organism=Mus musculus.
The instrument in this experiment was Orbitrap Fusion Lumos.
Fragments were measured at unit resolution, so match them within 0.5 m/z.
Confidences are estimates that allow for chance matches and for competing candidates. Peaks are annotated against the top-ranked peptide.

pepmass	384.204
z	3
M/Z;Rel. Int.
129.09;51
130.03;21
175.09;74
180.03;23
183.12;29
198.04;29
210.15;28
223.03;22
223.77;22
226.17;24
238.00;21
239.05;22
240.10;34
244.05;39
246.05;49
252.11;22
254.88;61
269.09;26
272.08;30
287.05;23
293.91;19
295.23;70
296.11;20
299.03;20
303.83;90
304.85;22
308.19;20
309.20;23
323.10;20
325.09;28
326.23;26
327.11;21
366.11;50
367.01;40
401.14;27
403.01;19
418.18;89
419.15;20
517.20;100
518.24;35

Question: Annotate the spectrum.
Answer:
175.09 → y1 +R
418.18 → y3 +NE
517.20 → y4 +V
129.09 → b2^2 +KK
287.05 → y2-17
401.14 → y3-17
419.15 → y3 isotope
518.24 → y4 isotope

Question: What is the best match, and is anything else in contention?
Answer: KKS[Phospho]PIVNER (99%)

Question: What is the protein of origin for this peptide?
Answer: Serine/threonine-protein kinase PRP4 homolog (Prp4k, Q61136), residues 276 to 284.

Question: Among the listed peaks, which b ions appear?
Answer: b2.

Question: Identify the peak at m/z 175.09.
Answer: m/z 175.09 is y1: the last residue (R), charge 1+.